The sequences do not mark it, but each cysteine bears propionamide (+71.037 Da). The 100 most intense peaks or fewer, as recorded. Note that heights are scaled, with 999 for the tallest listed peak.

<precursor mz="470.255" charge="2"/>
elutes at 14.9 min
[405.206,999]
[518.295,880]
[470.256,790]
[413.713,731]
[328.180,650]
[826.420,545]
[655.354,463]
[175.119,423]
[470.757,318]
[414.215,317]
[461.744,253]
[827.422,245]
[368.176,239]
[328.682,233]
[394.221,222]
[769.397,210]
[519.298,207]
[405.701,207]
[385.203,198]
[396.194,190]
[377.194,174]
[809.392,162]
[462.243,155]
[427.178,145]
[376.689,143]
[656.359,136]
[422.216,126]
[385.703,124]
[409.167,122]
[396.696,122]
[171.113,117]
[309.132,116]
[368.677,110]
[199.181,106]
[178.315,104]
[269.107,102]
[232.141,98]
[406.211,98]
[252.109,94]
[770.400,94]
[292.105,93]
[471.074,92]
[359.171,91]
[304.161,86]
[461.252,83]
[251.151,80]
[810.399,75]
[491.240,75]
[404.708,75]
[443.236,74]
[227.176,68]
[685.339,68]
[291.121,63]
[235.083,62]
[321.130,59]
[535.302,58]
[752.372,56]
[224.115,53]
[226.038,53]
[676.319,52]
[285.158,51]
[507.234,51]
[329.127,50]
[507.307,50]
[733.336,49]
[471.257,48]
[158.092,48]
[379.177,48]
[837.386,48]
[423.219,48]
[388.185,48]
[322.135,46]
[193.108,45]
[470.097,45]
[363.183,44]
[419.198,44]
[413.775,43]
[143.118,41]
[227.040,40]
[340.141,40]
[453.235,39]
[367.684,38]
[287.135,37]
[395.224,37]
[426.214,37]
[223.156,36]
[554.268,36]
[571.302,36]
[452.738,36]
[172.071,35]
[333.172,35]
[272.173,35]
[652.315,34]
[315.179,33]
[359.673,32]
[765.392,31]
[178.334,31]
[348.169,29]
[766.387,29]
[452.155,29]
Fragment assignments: {"143.118": "a2", "158.092": "y1-NH3", "171.113": "b2", "172.071": "internal-GN", "175.119": "y1", "223.156": "internal-HL-CO", "224.115": "internal-NH-CO", "251.151": "internal-HL", "252.109": "internal-NH", "285.158": "b3", "287.135": "y2-NH3", "304.161": "y2", "309.132": "internal-GNH", "328.180": "y5^2+", "328.682": "y5^2+ isotope", "376.689": "y6-NH3^2+", "385.203": "y6^2+", "385.703": "y6^2+ isotope", "388.185": "y3-NH3", "394.221": "a4", "395.224": "a4 isotope", "404.708": "y7-H2O^2+", "405.206": "y3", "406.211": "y3 isotope", "413.713": "y7^2+", "414.215": "y7^2+ isotope", "422.216": "b4", "423.219": "b4 isotope", "461.252": "precursor-H2O^2+", "461.744": "precursor-NH3^2+", "462.243": "precursor-NH3^2+ isotope", "470.256": "precursor^2+", "470.757": "precursor^2+ isotope", "471.257": "precursor^2+ 2nd isotope", "507.307": "a5", "518.295": "y4", "519.298": "y4 isotope", "535.302": "b5", "655.354": "y5", "656.359": "y5 isotope", "752.372": "y6-NH3", "765.392": "b7", "769.397": "y6", "770.400": "y6 isotope", "809.392": "y7-NH3", "810.399": "y7-NH3 isotope", "826.420": "y7", "827.422": "y7 isotope"}
Leading candidate: IGNHLTER
Assignment confidence: 99%
Alternative assignments: none
Formula: C39H66N14O13
Cleavages seen: 7 of 7
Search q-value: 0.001
Observed mass: 938.495 Da
Peptide ends: one end was not made by the enzyme

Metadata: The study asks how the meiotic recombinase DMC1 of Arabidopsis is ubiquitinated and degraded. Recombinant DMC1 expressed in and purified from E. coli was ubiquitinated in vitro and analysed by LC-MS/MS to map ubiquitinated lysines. In vitro ubiquitinated recombinant DMC1 reduced with DTT, alkylated with acrylamide, FASP trypsin digestion; nanoLC (EASY-nLC 1200, C18) on Orbitrap Fusion Lumos, data-dependent HCD MS/MS. Experimental condition: organism: Arabidopsis thaliana; material: recombinant DMC1 protein purified from Escherichia coli; treatment: in vitro ubiquitination assay. The proteins had been digested by trypsin. The experiment used Orbitrap Fusion Lumos as its mass spectrometer.